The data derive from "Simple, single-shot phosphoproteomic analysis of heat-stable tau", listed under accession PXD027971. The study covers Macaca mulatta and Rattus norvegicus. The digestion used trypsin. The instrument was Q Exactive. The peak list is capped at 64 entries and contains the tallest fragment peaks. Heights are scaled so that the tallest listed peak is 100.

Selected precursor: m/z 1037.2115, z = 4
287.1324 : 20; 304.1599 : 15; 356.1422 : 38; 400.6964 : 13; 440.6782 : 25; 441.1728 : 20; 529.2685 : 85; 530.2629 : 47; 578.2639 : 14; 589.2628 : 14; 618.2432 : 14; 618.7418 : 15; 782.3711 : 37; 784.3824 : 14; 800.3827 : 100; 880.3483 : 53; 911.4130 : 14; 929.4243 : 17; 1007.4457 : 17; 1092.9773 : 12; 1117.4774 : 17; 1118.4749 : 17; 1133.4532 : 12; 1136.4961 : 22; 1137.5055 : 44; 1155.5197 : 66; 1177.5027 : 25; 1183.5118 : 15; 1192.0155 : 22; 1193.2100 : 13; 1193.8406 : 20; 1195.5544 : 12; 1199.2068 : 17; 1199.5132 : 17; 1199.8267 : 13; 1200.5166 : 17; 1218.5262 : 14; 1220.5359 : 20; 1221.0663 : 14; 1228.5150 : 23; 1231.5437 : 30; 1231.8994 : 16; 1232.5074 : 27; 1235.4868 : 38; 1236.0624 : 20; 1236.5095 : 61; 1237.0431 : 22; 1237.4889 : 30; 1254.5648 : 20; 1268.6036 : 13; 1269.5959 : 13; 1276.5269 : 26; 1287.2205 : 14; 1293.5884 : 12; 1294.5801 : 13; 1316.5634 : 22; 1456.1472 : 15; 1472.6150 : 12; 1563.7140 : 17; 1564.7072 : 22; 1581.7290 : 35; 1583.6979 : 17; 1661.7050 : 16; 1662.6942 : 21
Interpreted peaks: 304.1599 y2+; 529.2685 y4+; 800.3827 y7+; 400.6964 y7++; 929.4243 y8+; 1155.5197 y10+; 578.2639 y10++; 1268.6036 y11+; 1581.7290 y14+; 1092.9773 y19++; 1136.4961 y20++; 1200.5166 y21++; 287.1324 b3+; 782.3711 y7-H2O+; 911.4130 y8-H2O+; 1137.5055 y10-H2O+; 1563.7140 y14-H2O+; 1564.7072 y14-NH3+; 1192.0155 y21-NH3++; 356.1422 int PEE; 441.1728 int TSDH; 1269.5959 y11+ isotope
Leading candidate: ASQPS(+79.97)PPAHEAGYSTLAQSYTSDHPSELPEEPSSPQER with an M+1 precursor
Confidence: 55%
Competing matches: ASQPSPPAHEAGYS(+79.97)TLAQSYTSDHPSELPEEPSSPQER with an M+1 precursor (15%); ASQPSPPAHEAGYST(+79.97)LAQSYTSDHPSELPEEPSSPQER with an M+1 precursor (10%)
Species: Rattus norvegicus